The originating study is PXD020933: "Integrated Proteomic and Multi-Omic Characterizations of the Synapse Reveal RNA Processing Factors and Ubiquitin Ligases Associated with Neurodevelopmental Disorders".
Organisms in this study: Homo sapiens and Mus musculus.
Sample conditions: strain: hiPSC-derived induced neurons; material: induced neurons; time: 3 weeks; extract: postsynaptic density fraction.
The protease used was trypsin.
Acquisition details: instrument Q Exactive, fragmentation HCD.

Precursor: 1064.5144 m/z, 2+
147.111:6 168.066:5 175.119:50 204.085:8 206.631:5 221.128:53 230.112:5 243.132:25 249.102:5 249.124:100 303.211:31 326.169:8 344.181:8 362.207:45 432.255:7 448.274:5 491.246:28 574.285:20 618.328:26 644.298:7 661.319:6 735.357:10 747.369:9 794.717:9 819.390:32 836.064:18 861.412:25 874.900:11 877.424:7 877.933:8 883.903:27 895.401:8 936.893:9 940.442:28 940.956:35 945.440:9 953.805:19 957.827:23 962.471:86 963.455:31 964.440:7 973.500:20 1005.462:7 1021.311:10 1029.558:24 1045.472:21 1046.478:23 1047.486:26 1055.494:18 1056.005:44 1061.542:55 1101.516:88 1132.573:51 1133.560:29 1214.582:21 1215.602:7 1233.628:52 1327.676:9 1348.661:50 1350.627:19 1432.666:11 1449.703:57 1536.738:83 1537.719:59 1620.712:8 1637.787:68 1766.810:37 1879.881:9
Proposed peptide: TFLETSTDTAVTNEWEKR (prob. 0.99)
Mods: none
Formula: C92H142N24O34
Calculated mass: 2127.0120 Da
Precursor error: +1.0 ppm
Matched intensity: 67%
Bonds covered: 16 of 17
Taxon: Homo sapiens
Observed mass: 2127.014 Da
Peak annotations:
* 175.119 = y1
* 303.211 = y2
* 432.255 = y3
* 618.328 = y4
* 747.369 = y5
* 861.412 = y6
* 962.471 = y7
* 1061.542 = y8
* 1132.573 = y9
* 1233.628 = y10
* 1348.661 = y11
* 1449.703 = y12
* 1536.738 = y13
* 1637.787 = y14
* 819.390 = y14(2+)
* 1766.810 = y15
* 883.903 = y15(2+)
* 1879.881 = y16
* 940.442 = y16(2+)
* 249.124 = b2
* 362.207 = b3
* 491.246 = b4
* 895.401 = b8
* 945.440 = y7-NH3
* 1215.602 = y10-H2O
* 1432.666 = y12-NH3
* 874.900 = y15-H2O(2+)
* 1005.462 = y17-NH3(2+)
* 574.285 = b5-H2O
* 661.319 = b6-H2O
* 221.128 = a2
* 1055.494 = parent-H2O(2+)
* 1056.005 = parent-NH3(2+)
* 243.132 = LE internal
* 326.169 = LET-H2O internal
* 344.181 = LET internal